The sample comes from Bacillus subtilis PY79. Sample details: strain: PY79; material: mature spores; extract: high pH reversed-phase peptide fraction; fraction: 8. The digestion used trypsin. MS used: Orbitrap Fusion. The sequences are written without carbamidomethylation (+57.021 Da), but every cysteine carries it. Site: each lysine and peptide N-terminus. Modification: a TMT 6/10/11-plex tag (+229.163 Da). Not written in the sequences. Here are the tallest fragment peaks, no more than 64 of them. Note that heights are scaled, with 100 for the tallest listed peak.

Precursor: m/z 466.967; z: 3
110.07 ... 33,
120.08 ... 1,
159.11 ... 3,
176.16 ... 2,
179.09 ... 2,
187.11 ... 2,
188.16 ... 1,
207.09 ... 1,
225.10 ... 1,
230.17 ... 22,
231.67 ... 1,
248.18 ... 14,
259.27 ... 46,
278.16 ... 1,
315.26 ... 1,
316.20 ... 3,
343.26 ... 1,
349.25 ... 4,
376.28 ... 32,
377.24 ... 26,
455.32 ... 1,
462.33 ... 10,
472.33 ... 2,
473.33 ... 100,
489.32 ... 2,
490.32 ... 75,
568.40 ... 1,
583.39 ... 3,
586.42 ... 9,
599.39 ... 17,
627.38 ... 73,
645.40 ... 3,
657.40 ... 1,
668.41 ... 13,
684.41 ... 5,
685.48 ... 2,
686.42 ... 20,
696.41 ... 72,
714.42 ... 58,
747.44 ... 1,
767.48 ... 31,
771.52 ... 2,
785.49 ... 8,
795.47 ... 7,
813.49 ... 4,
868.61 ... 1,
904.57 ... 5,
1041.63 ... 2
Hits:
#1 FIHSVLPK	confident, 99%
Elemental formula: C62[13C]8H113N13[15N]2O14
Share of listed intensity explained: 80%
Cleavages seen: 7 of 7
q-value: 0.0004
Protein match: Ribulose-phosphate 3-epimerase (rpe, O34557)
Location: 147-154
Organism: Bacillus subtilis
Neutral mass: 1397.879 Da
Identified fragments: {"y2": 473.33, "b2": 490.32, "b3": 627.38, "b4-H2O": 696.41, "b4": 714.42, "H immonium": 110.07, "y1": 376.28, "b1": 377.24, "intact tag": 230.17, "a4": 686.42, "a3": 599.39, "a2": 462.33, "y3": 586.42, "a5": 785.49, "b5-H2O": 795.47, "a1": 349.25, "b5": 813.49, "int(SV-CO)": 159.11, "y4": 685.48, "int(SV)": 187.11, "int(HS)": 225.10, "F immonium": 120.08, "int(HS-H2O)": 207.09, "y3-H2O": 568.40, "y2-H2O": 455.32}